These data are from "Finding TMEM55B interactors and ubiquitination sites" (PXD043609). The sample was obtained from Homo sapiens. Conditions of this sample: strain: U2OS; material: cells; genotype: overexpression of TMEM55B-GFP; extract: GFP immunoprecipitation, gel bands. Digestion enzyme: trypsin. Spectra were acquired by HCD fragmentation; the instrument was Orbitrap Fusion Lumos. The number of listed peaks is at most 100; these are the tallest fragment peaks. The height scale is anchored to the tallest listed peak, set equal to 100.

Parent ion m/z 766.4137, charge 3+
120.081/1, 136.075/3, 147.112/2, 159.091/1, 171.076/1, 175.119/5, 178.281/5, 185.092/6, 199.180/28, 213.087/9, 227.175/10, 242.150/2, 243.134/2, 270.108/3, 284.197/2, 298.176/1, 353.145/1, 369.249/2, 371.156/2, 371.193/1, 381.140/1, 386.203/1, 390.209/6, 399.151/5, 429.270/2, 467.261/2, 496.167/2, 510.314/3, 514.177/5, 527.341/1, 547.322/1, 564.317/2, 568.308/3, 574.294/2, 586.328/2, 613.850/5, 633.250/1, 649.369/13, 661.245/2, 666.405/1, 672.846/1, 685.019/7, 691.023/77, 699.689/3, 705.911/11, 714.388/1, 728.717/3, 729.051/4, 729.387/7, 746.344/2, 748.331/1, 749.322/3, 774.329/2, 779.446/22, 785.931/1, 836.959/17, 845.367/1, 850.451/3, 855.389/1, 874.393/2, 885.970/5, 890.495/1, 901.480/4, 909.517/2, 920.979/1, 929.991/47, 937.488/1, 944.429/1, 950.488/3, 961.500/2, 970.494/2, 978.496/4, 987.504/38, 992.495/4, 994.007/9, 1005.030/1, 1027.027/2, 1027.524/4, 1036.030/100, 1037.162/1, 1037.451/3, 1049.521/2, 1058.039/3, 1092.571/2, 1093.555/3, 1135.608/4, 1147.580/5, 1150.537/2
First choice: ILPDGEDFLAVQTSQGVPVRR
Estimated probability: 99%
Modifications: none
Calculated mass: 2296.2175 Da
From protein: Phosphatidylinositol 3,4,5-trisphosphate 5-phosphatase 2 (INPPL1, O15357)
Observed mass: 2296.219 Da
Order not fixed by the main ion series: Q12-V17, P18-R20
Peaks accounted for: immonium F at 120.08, y1+ at 175.12, internal-PD-CO at 185.09, a2+ at 199.18, internal-PD at 213.09, b2+ at 227.18, internal-PDG at 270.11, internal-LAV at 284.20, internal-PDGE at 399.15, y4-NH3+ at 510.31, internal-PDGED at 514.18, y4+ at 527.34, y10++ at 564.32, y11++ at 613.85, y12++ at 649.37, internal-PDGEDF at 661.25, y6-NH3+ at 666.41, y19+++ at 691.02, y13++ at 705.91, y20+++ at 728.72, y20+++ isotope at 729.05, y20+++ 2nd isotope at 729.39, y14++ at 779.45, y15++ at 836.96, y16++ at 901.48, y17-H2O++ at 920.98, y17++ at 929.99, y18-H2O++ at 978.50, y18++ at 987.50, y19-H2O++ at 1027.03, y19-NH3++ at 1027.52, y19++ at 1036.03, y20++ at 1092.57